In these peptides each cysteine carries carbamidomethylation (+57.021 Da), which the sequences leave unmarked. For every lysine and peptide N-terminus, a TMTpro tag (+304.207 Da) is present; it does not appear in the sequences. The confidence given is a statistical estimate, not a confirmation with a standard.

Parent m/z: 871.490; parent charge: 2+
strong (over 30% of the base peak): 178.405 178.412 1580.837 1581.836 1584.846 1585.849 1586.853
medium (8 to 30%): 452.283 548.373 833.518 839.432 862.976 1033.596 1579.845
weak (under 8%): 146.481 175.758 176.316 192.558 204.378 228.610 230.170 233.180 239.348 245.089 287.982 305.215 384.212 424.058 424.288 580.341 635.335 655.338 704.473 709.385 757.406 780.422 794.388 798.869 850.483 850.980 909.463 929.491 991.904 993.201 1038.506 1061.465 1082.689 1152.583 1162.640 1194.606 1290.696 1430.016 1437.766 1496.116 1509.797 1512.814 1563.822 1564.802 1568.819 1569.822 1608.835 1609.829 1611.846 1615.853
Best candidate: FQEAEERPK
ID confidence: 99%
PTMs: only the fixed ones | Formula: C65[13C]14H126N16[15N]4O23 | Calculated monoisotopic mass: 1740.9656 Da | Intensity explained: 17% | Protein: Heat shock protein 105 kDa (HSPH1, Q92598) | Species: Homo sapiens | Observed mass: 1740.965 Da
Annotation: 548.37 y2; 704.47 y3; 833.52 y4; 1033.60 y6; 1162.64 y7; 1290.70 y8; 452.28 b1; 580.34 b2; 709.39 b3; 780.42 b4; 909.46 b5; 1038.51 b6; 1194.61 b7; 424.29 a1; 862.98 prec-17^2; 305.22 cleaved tag

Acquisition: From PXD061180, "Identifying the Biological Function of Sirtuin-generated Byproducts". The sample is from Homo sapiens. Experimental condition: strain: HCT116; material: cell lysate; extract: soluble fraction after 48-58 °C heat gradient; multiplexed treatments: water control, O-acetyl-ADP-ribose, ADP-ribose, nicotinamide, NAD, AMP (1 mM each). Proteins were cut into peptides with trypsin. MS2 spectra: HCD, acquired on Orbitrap Fusion Lumos.